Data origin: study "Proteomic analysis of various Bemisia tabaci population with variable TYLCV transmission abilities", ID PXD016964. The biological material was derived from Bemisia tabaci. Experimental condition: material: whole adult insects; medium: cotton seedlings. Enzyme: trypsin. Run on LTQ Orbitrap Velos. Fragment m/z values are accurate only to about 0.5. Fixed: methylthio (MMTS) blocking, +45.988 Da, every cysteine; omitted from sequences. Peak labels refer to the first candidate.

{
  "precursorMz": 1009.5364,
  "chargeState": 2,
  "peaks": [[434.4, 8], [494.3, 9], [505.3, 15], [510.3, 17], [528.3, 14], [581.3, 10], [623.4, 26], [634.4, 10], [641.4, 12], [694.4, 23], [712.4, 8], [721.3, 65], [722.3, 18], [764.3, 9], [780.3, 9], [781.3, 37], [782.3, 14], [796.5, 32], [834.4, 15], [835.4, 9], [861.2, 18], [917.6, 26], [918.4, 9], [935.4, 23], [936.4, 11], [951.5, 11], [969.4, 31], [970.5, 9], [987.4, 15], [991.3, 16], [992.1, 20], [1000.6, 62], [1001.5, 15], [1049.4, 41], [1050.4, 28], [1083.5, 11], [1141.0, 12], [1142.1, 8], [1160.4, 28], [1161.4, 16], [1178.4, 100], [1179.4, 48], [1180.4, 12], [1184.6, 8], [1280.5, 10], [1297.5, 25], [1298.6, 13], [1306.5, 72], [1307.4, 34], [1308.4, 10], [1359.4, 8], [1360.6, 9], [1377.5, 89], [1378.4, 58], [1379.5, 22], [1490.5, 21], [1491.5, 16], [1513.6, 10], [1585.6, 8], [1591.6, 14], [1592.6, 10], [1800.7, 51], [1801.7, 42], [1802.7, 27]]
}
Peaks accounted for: {"y7": 721.3, "y9 +TI": 935.4, "y10 +N": 1049.4, "y11 +E": 1178.4, "y12 +K": 1306.5, "y13 +A": 1377.5, "y14 +I": 1490.5, "y15 +T": 1591.6, "y15++": 796.5, "y17++ +LE": 917.6, "b5": 528.3, "b7 +IA": 712.4, "b9 +KE": 969.4, "b10 +N": 1083.5, "b11 +T": 1184.6, "b12 +I": 1297.5, "b14 +SE": 1513.6, "b17 +ATD": 1800.7, "y11-H2O": 1160.4, "y13-NH3": 1360.6, "b5-H2O": 510.3, "b12-NH3": 1280.5, "p-H2O++": 1000.6, "y7 isotope": 722.3, "y9 isotope": 936.4, "b9 isotope": 970.5, "y10 isotope": 1050.4, "y11 isotope": 1179.4, "b12 isotope": 1298.6, "y12 isotope": 1307.4, "y13 isotope": 1378.4, "y14 isotope": 1491.5, "y15 isotope": 1592.6, "b17 isotope": 1801.7}
Proposed sequence: ALLETIAKENTISEATDAK
Confidence in the match: secure, 99%
Next best: -
Modifications: none
Chemical formula: C86H148N22O33
Monoisotopic mass: 2017.0579 Da
Precursor mass error: +0.2 ppm
Explained intensity: 71%
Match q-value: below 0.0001
From protein: ATP synthase subunit alpha (BEMITA_LOCUS592, A0A9N9ZZH8)
Measured neutral mass: 2017.058 Da
Order taken from the database: A1-L2, L3-E4, S13-E14, A15-D17, A18-K19